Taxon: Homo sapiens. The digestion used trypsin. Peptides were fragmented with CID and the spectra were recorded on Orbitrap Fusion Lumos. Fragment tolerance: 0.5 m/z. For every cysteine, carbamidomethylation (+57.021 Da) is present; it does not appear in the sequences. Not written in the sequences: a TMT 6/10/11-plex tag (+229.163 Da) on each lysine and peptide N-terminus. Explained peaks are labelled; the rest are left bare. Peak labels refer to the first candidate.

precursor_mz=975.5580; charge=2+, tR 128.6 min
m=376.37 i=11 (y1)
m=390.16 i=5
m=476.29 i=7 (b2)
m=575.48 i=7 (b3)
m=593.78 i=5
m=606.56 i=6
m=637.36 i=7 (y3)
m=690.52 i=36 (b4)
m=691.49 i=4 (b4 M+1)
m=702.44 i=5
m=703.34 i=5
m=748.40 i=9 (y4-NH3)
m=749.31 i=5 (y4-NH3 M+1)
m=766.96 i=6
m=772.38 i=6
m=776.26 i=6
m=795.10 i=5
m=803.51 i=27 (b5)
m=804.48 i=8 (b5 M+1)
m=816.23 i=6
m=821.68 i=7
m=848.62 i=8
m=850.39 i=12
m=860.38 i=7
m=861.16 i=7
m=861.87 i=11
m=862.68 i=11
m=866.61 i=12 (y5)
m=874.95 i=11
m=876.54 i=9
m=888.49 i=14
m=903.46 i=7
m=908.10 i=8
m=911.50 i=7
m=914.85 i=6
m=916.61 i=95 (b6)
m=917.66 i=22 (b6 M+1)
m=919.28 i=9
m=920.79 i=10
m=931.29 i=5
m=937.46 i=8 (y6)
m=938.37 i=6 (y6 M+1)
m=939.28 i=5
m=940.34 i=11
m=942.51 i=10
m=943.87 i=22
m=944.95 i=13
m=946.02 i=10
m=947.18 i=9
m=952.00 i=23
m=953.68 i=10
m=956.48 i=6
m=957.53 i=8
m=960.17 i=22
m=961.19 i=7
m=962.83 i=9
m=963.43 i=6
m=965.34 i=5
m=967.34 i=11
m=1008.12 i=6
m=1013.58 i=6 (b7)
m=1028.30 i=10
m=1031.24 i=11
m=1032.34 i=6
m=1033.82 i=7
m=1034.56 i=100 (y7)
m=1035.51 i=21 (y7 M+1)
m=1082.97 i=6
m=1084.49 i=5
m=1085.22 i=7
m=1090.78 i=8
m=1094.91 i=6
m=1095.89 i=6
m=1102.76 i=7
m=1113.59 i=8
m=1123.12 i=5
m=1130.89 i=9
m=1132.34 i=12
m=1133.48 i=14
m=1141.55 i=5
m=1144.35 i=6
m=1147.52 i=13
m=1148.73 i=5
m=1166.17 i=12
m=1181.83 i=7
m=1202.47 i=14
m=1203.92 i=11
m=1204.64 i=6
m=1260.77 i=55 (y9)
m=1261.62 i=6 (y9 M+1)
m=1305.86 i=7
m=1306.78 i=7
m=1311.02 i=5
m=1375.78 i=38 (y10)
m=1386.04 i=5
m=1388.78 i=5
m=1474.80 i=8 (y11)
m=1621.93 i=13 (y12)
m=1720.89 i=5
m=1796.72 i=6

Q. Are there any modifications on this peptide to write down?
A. Nope.

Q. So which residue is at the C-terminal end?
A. Lysine (K)

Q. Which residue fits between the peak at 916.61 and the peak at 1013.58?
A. The gap amounts to 96.97; the matching residue is proline (P) at residue mass 97.05.

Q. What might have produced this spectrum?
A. VFVDLLPATQCTK, probability 0.99

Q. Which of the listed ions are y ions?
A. y1, y3, y5, y6, y7, y9, y10, y11 and y12.